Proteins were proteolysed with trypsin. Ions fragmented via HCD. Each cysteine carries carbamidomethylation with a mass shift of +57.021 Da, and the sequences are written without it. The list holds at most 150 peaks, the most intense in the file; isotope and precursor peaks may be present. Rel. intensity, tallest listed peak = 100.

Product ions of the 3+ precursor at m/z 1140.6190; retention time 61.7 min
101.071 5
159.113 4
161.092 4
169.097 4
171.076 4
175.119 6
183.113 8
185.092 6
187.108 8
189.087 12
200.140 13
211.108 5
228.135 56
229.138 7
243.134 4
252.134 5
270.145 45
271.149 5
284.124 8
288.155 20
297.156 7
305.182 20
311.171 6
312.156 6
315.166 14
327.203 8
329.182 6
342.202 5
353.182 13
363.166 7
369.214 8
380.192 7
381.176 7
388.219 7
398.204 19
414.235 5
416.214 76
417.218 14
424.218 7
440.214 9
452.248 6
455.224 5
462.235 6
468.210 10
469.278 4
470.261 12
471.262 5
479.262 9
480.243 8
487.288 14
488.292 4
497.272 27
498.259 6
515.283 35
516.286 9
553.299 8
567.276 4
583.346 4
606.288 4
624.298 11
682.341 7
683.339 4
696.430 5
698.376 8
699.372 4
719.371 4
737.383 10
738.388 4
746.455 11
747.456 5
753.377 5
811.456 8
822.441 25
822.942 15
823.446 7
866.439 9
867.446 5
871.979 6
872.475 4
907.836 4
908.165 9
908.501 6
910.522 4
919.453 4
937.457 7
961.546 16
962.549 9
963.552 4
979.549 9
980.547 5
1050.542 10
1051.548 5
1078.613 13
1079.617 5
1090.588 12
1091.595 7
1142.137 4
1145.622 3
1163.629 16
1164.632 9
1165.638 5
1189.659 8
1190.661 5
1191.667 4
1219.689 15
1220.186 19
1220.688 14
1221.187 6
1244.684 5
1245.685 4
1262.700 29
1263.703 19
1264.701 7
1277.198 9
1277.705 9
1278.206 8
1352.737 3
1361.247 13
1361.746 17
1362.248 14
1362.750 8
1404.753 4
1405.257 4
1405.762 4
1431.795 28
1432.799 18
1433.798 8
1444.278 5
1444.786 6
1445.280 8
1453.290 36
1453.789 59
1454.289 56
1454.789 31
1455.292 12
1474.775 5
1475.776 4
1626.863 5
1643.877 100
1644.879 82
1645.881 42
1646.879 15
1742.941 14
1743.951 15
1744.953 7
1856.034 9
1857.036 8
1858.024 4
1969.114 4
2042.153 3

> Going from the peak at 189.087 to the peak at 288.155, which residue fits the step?
Measured gap 99.068 versus residue mass 99.068: a match to valine (V).

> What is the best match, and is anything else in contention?
1) TSVQVPSPAN[+0.9840]GVIEALLVPDGGKVEGGTPLFTLR: 98%

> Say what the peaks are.
101.07 immonium Q | 159.11 int. SV-CO | 161.09 a2 | 169.10 int. PA | 171.08 b2-H2O | 175.12 y1 | 185.09 int. PS | 187.11 int. SV | 189.09 b2 | 200.14 int. VQ-CO | 228.14 int. VQ | 229.14 int. VQ iso1 | 243.13 int. IE | 270.15 b3-H2O | 271.15 b3-H2O iso1 | 284.12 int. PAN[+0.9840] | 288.16 b3 | 297.16 int. SVQ-H2O | 312.16 int. VPD | 315.17 int. SVQ | 327.20 int. VQV | 342.20 int. VIE | 353.18 int. PSPA | 369.21 int. GTPL | 388.22 a4 | 398.20 b4-H2O | 414.24 int. SVQV | 416.21 b4 | 417.22 b4 iso1 | 440.21 int. PAN[+0.9840]GV | 455.22 int. PDGGK | 468.21 int. PSPAN[+0.9840] | 487.29 a5 | 488.29 a5 iso1 | 497.27 b5-H2O | 498.26 b5-NH3 | 515.28 b5 | 516.29 b5 iso1 | 553.30 int. PAN[+0.9840]GVI | 682.34 b7-NH3 | 683.34 b7-NH3 iso1 | 746.46 y6 | 747.46 y6 iso1 | 822.44 y16++ | 822.94 y16++ iso1 | 823.45 y16++ iso2 | 871.98 y17++ | 872.48 y17++ iso1 | 961.55 y9 | 962.55 y9 iso1 | 963.55 y9 iso2 | 1090.59 y10 | 1091.60 y10 iso1 | 1189.66 y11 | 1190.66 y11 iso1 | 1191.67 y11 iso2 | 1219.69 y24++ | 1220.19 y24++ iso1 | 1220.69 y24++ iso2 | 1221.19 y24++ iso3 | 1277.20 y25++ | 1277.71 y25++ iso1 | 1278.21 y25++ iso2 | 1352.74 y27-NH3++ | 1361.25 y27++ | 1361.75 y27++ iso1 | 1362.25 y27++ iso2 | 1362.75 y27++ iso3 | 1404.75 y28++ | 1405.26 y28++ iso1 | 1405.76 y28++ iso2 | 1431.80 y14 | 1432.80 y14 iso1 | 1433.80 y14 iso2 | 1444.28 y29-H2O++ | 1444.79 y29-H2O++ iso1 | 1445.28 y29-H2O++ iso2 | 1453.29 y29++ | 1453.79 y29++ iso1 | 1454.29 y29++ iso2 | 1454.79 y29++ iso3 | 1626.86 y16-NH3 | 1643.88 y16 | 1644.88 y16 iso1 | 1645.88 y16 iso2 | 1646.88 y16 iso3 | 1742.94 y17 | 1743.95 y17 iso1 | 1744.95 y17 iso2 | 1856.03 y18 | 1857.04 y18 iso1 | 1858.02 y18 iso2 | 1969.11 y19

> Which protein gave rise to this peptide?
Dihydrolipoyllysine-residue succinyltransferase component of 2-oxoglutarate dehydrogenase complex, mitochondrial (DLST, P36957, Homo sapiens), residues 111 to 144.

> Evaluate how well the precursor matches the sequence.
The calculated m/z is 1140.6189, so the error is +0.1 ppm.

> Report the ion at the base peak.
The signal at m/z 1643.877 corresponds to y16, namely the last 16 residues (PDGGKVEGGTPLFTLR), charge 1+.